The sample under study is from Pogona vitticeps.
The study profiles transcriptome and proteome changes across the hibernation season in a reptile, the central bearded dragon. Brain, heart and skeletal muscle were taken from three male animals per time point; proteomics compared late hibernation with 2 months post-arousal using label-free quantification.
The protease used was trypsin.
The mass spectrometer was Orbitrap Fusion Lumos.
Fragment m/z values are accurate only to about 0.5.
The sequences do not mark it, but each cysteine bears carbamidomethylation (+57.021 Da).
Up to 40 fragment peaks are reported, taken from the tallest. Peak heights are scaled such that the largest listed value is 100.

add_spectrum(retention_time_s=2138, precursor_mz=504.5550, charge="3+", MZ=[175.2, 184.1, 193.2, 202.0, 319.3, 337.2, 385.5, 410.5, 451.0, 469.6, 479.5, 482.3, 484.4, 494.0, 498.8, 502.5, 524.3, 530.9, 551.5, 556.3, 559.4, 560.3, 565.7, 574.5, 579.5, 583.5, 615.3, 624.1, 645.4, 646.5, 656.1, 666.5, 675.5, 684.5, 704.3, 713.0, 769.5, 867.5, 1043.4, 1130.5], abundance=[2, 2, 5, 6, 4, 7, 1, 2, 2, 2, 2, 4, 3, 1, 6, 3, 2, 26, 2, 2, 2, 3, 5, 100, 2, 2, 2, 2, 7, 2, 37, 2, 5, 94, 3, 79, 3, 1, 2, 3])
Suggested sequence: SGGYSGSRDYYGSR
Est. probability: 99%
Modifications: none
Elemental formula: C63H90N20O24
Error: -0.3 ppm
From protein: Cold-inducible RNA-binding protein (CIRBP, A0A6J0TMW4)
Organism: Pogona vitticeps
Marked peaks: y1 at 175.2, y3 at 319.3, y4 at 482.3, y5 at 645.4, y8^2 at 502.5, y9^2 at 530.9, y10^2 at 574.5, y11^2 at 656.1, y12^2 at 684.5, y13^2 at 713.0, b3 at 202.0, b9 at 867.5, y10-17 at 1130.5, y12-18^2 at 675.5, a4 at 337.2, precursor-18^3 at 498.8, y5 13C at 646.5